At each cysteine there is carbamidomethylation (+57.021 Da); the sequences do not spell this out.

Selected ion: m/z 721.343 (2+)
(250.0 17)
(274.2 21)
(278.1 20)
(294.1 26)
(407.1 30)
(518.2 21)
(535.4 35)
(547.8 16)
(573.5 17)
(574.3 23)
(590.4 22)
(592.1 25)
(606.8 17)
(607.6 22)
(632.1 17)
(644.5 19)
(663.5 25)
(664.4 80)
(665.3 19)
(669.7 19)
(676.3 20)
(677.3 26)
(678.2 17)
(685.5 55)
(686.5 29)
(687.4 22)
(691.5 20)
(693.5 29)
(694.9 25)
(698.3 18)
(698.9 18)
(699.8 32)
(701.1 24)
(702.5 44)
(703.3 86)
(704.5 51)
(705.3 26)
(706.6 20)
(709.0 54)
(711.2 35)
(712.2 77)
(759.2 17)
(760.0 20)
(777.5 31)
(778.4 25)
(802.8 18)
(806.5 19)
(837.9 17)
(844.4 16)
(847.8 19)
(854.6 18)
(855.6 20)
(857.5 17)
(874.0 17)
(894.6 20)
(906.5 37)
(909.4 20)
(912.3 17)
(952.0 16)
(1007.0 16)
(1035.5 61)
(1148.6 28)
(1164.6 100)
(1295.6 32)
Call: NYEEEIEQLFK [99%]
PTMs: none | Molecular formula: C65H96N14O23 | Intensity explained: 32% | Bonds covered: 8 of 10 | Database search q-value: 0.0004 | From protein: Methylthioribose-1-phosphate isomerase (mtnA, O31662) | Residues: 338-348 | Order taken from the database: N1-Y2, Q8-L9
Annotation: 278.1: b2, 294.1: y2, 407.1: b3, 518.2: b4-H2O, 535.4: y4, 664.4: y5, 712.2: precursor-H2O++, 777.5: y6, 906.5: y7, 1035.5: y8, 1148.6: b9, 1164.6: y9, 1295.6: b10

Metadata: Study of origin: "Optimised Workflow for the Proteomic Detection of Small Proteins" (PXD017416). The sample was prepared from Bacillus subtilis subsp. subtilis str. 168. Conditions of this sample: strain: 168 trp+; material: cells (intracellular proteins); extract: Lys-C digest; method: LTQ Orbitrap Elite, CID. Fragmentation method: CID. The fragment scans are low resolution (about ±0.5 m/z).